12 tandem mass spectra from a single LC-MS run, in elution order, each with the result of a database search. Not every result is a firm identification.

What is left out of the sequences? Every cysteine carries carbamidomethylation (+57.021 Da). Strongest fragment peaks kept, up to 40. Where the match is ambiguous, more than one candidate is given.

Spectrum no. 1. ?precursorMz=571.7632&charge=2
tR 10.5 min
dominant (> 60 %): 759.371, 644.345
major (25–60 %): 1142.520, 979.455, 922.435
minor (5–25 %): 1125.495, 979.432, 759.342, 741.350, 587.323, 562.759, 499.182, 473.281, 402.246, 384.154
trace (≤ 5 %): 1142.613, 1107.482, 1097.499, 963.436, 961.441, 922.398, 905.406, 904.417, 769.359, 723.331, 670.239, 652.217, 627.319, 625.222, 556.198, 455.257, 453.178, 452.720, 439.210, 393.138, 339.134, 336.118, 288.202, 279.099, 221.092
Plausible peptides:
#1 YGYDGNANLR (confidence 99%)
Molecular formula: C49H71N15O17; Calculated mass: 1141.5152 Da; Bond coverage: 8 of 9
Ions assigned: 759.371 is y7; 644.345 is y6; 979.455 is y9; 1142.520 is precursor; 922.435 is y8; 473.281 is y4; 587.323 is y5; 499.182 is b4; 402.246 is y3; 384.154 is b3; 562.759 is precursor-H2O++; 905.406 is y8-NH3; 279.099 is internal YD; 904.417 is y8-H2O; 961.441 is y9-H2O; 336.118 is internal GYD; 288.202 is y2; 221.092 is b2; 556.198 is b5; 627.319 is y6-NH3; 393.138 is internal GYDG; 452.720 is y8-H2O++; 670.239 is b6

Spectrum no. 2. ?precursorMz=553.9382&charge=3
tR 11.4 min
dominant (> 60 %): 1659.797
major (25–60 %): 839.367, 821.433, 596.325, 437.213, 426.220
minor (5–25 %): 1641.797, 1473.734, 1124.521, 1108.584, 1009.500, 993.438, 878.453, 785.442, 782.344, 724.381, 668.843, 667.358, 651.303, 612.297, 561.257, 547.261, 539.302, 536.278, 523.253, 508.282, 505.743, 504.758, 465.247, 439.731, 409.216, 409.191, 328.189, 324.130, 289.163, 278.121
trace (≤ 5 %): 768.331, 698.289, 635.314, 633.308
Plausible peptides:
#1 ADHIVDMGPGAGIHGGR (confidence 99%)
Molecular formula: C69H110N24O22S; Calculated mass: 1658.7947 Da; Bond coverage: 13 of 16
Ions assigned: 1659.797 is precursor; 821.433 is y9; 426.220 is y4; 596.325 is y6; 437.213 is b4; 839.367 is b8; 324.130 is b3; 724.381 is y8; 1473.734 is y15; 439.731 is y10++; 612.297 is y13++; 1124.521 is y12; 993.438 is b10; 668.843 is y14++; 1009.500 is y11; 651.303 is b6; 539.302 is y5; 667.358 is y7; 878.453 is y10; 536.278 is b5; 289.163 is y3; 782.344 is b7; 465.247 is internal DHIV; 508.282 is a5; 561.257 is b12++; 409.216 is a4; 409.191 is y4-NH3; 633.308 is b6-H2O

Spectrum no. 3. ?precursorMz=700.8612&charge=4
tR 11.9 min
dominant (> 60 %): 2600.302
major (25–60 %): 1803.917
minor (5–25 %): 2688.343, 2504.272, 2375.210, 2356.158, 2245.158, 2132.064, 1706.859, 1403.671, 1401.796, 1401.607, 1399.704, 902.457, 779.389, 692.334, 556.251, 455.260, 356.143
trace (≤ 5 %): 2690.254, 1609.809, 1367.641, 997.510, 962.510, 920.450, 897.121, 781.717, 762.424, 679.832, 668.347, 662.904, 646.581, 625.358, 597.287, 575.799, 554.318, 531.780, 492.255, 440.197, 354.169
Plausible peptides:
#1 LSPEELQSIPPHHGQPGPHHAVPGGPK (confidence 90%)
Molecular formula: C125H190N38O36; Calculated mass: 2799.4205 Da; Bond coverage: 11 of 26
Ions assigned: 2600.302 is y25; 1803.917 is y18; 902.457 is y18++; 2132.064 is y21; 356.143 is internal PEE; 455.260 is y5; 556.251 is b5; 779.389 is b7-H2O; 1706.859 is y17; 2245.158 is y22; 1609.809 is y16; 625.358 is y7; 668.347 is y14++; 597.287 is internal PEELQ; 762.424 is y8; 997.510 is b9; 575.799 is y12++

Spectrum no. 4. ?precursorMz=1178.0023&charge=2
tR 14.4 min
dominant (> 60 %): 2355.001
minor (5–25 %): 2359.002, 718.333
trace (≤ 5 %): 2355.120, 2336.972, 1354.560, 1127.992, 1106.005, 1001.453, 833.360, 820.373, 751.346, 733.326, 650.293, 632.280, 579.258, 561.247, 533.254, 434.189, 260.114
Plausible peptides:
#1 AMGFATATSEESGNPADNAVDGDK (confidence 90%)
Molecular formula: C95H147N27O41S; Calculated mass: 2353.9968 Da; Bond coverage: 8 of 23
Ions assigned: 2355.001 is precursor; 718.333 is y7; 1001.453 is y10; 751.346 is b8; 650.293 is b7; 434.189 is y4; 632.280 is b7-H2O; 533.254 is y5; 579.258 is b6; 561.247 is b6-H2O; 733.326 is b8-H2O; 1354.560 is b14; 833.360 is y8; 820.373 is b9-H2O

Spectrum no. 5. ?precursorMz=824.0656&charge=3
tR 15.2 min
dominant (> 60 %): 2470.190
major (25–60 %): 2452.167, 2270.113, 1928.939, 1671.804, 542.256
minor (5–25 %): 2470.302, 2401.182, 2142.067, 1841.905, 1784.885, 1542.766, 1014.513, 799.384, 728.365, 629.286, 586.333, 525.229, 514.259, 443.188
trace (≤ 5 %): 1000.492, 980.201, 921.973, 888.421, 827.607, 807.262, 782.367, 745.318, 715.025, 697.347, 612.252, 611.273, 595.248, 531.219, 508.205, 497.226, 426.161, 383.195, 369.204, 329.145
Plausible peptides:
#1 AEQNVSGLESPSSLAYNHPLNSR (confidence 99%)
Molecular formula: C104H164N32O38; Calculated mass: 2469.1884 Da; Bond coverage: 11 of 22
Ions assigned: 2470.190 is precursor; 1928.939 is y18; 542.256 is b5; 1671.804 is y15; 2270.113 is y21; 1841.905 is y17; 1542.766 is y14; 525.229 is b5-NH3; 629.286 is b6; 514.259 is a5; 1014.513 is y19++; 2142.067 is y20; 799.384 is b8; 443.188 is b4; 728.365 is y13++; 586.333 is y5; 1784.885 is y16; 782.367 is b8-NH3; 1000.492 is y8; 611.273 is b6-H2O; 329.145 is b3; 612.252 is b6-NH3; 426.161 is b4-NH3

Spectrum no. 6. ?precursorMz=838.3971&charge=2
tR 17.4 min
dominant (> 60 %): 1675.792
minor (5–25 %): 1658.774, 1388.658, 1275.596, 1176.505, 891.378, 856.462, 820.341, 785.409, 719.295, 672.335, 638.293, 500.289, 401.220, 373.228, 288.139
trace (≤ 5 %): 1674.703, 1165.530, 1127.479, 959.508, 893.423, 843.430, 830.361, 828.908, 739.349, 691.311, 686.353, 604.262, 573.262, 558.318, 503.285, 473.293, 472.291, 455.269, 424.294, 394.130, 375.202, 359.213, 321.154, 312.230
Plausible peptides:
#1 MGVIVGDLATDNDAER (confidence 99%)
Molecular formula: C68H114N20O27S; Calculated mass: 1674.7883 Da; Bond coverage: 9 of 15
Ions assigned: 1675.792 is precursor; 891.378 is y8; 820.341 is y7; 1176.505 is y11; 500.289 is b5; 1388.658 is y13; 401.220 is b4; 288.139 is b3; 719.295 is y6; 785.409 is b8; 856.462 is b9; 638.293 is y12++; 672.335 is b7; 1275.596 is y12; 373.228 is a4; 375.202 is y3; 472.291 is a5; 312.230 is internal VIV; 604.262 is y5

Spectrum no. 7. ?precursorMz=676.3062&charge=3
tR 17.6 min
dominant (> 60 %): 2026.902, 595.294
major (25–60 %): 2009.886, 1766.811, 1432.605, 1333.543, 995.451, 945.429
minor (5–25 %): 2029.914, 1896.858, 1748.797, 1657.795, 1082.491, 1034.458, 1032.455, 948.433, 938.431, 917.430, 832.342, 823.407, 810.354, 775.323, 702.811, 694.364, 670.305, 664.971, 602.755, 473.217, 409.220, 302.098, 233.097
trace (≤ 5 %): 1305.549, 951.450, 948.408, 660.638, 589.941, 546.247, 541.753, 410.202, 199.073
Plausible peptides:
#1 METRPCGLSGDEVWFSR (confidence 99%)
Molecular formula: C86H131N25O28S2; Calculated mass: 2025.9037 Da; Bond coverage: 11 of 16
Ions assigned: 595.294 is y4; 2026.902 is precursor; 1333.543 is b12; 1766.811 is y15; 945.429 is b8; 995.451 is y8; 1432.605 is b13; 602.755 is b11++; 694.364 is y5; 823.407 is y6; 409.220 is y3; 1032.455 is b9; 917.430 is a8; 938.431 is y7; 775.323 is b6; 473.217 is b8++; 832.342 is b7; 1082.491 is y9; 233.097 is a2; 948.433 is y16++; 1748.797 is y15-H2O; 670.305 is precursor-H2O+++; 302.098 is internal GDE; 1305.549 is a12; 541.753 is y9++

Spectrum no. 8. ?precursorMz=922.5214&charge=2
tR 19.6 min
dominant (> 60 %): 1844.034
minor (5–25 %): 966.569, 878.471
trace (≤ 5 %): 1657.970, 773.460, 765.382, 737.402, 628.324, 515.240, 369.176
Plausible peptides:
#1 ADISLQHLPAPVTAAIAR (confidence 60%)
#2 other (confidence 40%)
Ions assigned: 1844.034 is precursor; 878.471 is b8; 966.569 is y10; 1657.970 is y16; 765.382 is b7; 628.324 is b6; 369.176 is b4-H2O

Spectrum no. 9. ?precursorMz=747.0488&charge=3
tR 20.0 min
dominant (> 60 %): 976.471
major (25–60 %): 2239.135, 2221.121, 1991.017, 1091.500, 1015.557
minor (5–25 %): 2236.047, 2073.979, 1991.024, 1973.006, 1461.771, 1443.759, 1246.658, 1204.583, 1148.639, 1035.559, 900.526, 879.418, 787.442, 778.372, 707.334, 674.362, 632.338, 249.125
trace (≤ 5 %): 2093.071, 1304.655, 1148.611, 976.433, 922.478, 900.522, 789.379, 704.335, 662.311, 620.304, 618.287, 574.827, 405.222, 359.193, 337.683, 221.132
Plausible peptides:
#1 FTPGIHPTAIIDPTASFNPDK (confidence 99%)
Molecular formula: C103H155N25O31; Calculated mass: 2238.1321 Da; Bond coverage: 10 of 20
Ions assigned: 976.471 is y9; 1091.500 is y10; 2239.135 is precursor; 1991.024 is y19; 1973.006 is y19-H2O; 707.334 is y6; 1035.559 is b10; 778.372 is y7; 632.338 is b12++; 879.418 is y8; 1148.639 is b11; 249.125 is b2; 1443.759 is b14-H2O; 1461.771 is b14; 1204.583 is y11; 359.193 is y3; 620.304 is y5; 922.478 is b9; 618.287 is internal PTASFN; 405.222 is internal PGIH; 574.827 is b11++

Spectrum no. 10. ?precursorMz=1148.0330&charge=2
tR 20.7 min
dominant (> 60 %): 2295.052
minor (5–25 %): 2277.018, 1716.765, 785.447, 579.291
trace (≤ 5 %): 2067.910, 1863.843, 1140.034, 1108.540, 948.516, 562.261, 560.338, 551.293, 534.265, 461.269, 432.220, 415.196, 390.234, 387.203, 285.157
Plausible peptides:
#1 QVGFFPSCTYCYPQVASVGK (confidence 99%)
Molecular formula: C104H151N25O30S2; Calculated mass: 2294.0500 Da; Bond coverage: 10 of 19
Ions assigned: 2295.052 is precursor; 579.291 is b5; 785.447 is y8; 1716.765 is y15; 562.261 is b5-NH3; 1863.843 is y16; 461.269 is y5; 432.220 is b4; 551.293 is a5; 2067.910 is y18; 1108.540 is y10; 390.234 is y4; 285.157 is b3; 415.196 is b4-NH3; 948.516 is y9; 560.338 is y6

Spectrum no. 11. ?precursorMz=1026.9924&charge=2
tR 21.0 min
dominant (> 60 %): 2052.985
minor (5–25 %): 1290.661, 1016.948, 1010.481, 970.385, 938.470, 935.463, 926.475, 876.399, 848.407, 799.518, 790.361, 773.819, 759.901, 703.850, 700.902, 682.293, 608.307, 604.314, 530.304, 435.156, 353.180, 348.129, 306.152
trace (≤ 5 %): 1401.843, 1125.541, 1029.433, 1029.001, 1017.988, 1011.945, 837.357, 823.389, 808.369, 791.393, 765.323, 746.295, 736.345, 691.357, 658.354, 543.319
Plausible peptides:
#1 M(ox)EASTNLIGGQPFSIANMR (confidence 90%)
Molecular formula: C86H141N25O29S2; Calculated mass: 2051.9768 Da; Bond coverage: 7 of 18
Ions assigned: 2052.985 is precursor; 876.399 is b8; 935.463 is y8; 348.129 is b3; 435.156 is b4; 604.314 is y5; 1290.661 is y12; 746.295 is b7-NH3; 691.357 is y6; 1017.988 is precursor-H2O++

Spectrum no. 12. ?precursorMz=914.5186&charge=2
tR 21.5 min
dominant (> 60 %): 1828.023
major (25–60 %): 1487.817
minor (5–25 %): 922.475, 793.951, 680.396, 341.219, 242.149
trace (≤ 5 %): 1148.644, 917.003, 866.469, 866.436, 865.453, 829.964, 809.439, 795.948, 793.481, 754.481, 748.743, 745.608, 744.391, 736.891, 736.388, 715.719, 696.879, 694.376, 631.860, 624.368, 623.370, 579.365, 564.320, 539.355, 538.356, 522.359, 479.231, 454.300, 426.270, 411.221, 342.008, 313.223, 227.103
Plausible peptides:
#1 GLAVPEILLGGNHPAIEK (confidence 90%)
Molecular formula: C83H138N22O24; Calculated mass: 1827.0254 Da; Bond coverage: 6 of 17
Ions assigned: 1828.023 is precursor; 1487.817 is y14; 242.149 is b3; 793.951 is y15++; 680.396 is b7; 341.219 is b4; 922.475 is y9; 313.223 is a4; 865.453 is y8; 793.481 is b8; 411.221 is internal PAIE; 1148.644 is y11

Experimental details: Sample organism: Akkermansia muciniphila ATCC BAA-835. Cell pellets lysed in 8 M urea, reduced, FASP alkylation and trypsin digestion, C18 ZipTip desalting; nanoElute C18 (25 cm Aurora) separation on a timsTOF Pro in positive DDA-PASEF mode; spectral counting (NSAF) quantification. Sample conditions: strain: ATCC BAA-835; treatment: monoculture; medium: BHI base medium; material: cell pellet; time: 24 h. The proteins were cleaved with trypsin. Mass spectrometer used: timsTOF Pro.